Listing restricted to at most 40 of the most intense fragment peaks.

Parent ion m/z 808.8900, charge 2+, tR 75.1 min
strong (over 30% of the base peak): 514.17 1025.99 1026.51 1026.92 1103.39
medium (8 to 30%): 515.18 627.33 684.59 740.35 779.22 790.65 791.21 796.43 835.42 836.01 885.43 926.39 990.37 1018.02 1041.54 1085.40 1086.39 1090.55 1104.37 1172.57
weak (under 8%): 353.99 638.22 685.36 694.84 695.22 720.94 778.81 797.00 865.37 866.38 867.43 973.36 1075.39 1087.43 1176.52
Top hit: ANC[+57.0215]VMDGELLPLER
Probability correct: 0.90
Lower-ranked matches: n/a
Mods: carbamidomethylation on C3
Molecular formula: C67H113N19O23S2
Calculated monoisotopic mass: 1615.7698 Da
Precursor neutral mass: 1615.765 Da
Matched peaks: y4+ 514.17, y4+ 13C 515.18, y5+ 627.33, y6+ 740.35, y8+ 926.39, b9-NH3+ 973.36, b9+ 990.37, y9+ 1041.54, a10+ 1075.39, b10-H2O+ 1085.40, b10-NH3+ 1086.39, b10-NH3+ 13C 1087.43, b10+ 1103.39, b10+ 13C 1104.37, y10+ 1172.57

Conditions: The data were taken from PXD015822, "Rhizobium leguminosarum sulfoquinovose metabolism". The sample analysed here came from Rhizobium cf. leguminosarum. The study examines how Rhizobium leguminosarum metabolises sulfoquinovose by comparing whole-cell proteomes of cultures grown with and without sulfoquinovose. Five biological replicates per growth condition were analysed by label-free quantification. Sample details: material: whole cell lysate; treatment: sulfoquinovose. Cleavage enzyme: trypsin. Mass spectrometer: LTQ Orbitrap Elite. Fragmentation method: CID. Fragment masses are of low resolution, good to about 0.5 m/z.